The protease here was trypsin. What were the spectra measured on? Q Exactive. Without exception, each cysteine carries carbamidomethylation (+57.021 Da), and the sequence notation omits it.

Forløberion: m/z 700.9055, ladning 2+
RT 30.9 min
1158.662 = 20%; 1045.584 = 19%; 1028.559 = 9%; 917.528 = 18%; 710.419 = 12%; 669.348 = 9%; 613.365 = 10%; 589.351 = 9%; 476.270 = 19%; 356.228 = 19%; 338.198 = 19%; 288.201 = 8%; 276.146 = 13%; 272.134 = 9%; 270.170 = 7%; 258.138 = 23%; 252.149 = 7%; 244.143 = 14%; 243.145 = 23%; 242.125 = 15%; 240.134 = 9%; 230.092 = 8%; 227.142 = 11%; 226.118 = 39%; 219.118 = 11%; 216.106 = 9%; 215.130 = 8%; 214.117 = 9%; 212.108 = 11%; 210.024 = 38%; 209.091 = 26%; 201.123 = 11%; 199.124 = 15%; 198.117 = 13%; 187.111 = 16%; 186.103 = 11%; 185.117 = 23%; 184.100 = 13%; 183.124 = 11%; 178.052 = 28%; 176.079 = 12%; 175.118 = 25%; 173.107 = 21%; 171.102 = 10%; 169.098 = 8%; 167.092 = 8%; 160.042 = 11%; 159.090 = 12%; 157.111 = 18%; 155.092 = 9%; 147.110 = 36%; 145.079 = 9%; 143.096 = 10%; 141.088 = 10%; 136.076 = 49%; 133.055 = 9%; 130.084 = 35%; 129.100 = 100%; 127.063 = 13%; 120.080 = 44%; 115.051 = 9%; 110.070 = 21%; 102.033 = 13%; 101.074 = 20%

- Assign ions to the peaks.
  226.118: b2-NH3+ | 147.110: y1+ | 130.084: y1-NH3+ | 243.145: b2+ | 1158.662: y10+ | 1045.584: y9+ | 476.270: y4+ | 356.228: b3+ | 917.528: y8+ | 589.351: y5+ | 1028.559: y9-NH3+

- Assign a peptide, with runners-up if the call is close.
  #1 NKLQSQLLSIEK, probability 99%

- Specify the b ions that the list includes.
  b2 and b3.

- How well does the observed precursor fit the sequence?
  Calculated m/z 700.9090 implies an error of -5.0 ppm.

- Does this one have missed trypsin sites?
  Number missed: 1, directly after K2.

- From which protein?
  Dynamin-1 (Dnm1, P39053), residues 298 to 309.